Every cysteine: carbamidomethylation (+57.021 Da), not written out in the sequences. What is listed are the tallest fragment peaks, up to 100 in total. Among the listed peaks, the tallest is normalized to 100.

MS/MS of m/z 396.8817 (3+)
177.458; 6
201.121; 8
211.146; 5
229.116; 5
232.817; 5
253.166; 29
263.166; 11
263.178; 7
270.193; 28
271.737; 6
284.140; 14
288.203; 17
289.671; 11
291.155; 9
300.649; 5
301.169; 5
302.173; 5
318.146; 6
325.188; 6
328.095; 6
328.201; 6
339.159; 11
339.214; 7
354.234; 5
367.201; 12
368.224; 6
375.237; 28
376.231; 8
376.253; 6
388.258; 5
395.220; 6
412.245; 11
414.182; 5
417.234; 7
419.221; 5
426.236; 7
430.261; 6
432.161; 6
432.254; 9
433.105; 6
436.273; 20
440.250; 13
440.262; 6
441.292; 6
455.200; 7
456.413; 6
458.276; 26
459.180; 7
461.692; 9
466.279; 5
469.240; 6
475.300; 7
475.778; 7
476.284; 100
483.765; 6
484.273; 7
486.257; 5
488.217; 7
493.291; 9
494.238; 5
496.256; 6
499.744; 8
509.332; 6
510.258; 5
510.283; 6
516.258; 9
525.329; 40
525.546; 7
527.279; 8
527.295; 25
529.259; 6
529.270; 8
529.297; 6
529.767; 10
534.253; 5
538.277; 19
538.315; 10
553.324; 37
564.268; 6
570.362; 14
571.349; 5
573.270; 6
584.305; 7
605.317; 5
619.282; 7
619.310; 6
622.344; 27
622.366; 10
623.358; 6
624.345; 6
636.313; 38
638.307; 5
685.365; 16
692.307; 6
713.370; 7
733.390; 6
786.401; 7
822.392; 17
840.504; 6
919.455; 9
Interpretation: IRPWCTSLR
Confidence in the match: high
Could also be: none close
Modified residues: only the fixed ones; Calculated monoisotopic mass: 1187.6233 Da; Precursor mass error: -0.1 ppm; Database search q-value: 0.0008; Neutral mass: 1187.623 Da; Peptide ends: one end was not made by the enzyme
Peak labels: 288.203 y2+; 375.237 y3+; 476.284 y4+; 636.313 y5+; 822.392 y6+; 919.455 y7+; 538.277 y8++; 270.193 b2+; 553.324 b4+; 458.276 y4-H2O+; 619.282 y5-NH3+; 529.270 y8-H2O++; 529.767 y8-NH3++; 253.166 b2-NH3+; 525.329 a4+; 302.173 int. TSL

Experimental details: The sample originates from Homo sapiens. The sample: strain: FreeStyle 293-F; material: cells; treatment: vehicle (DMSO); time: 10 min. Protease used: trypsin.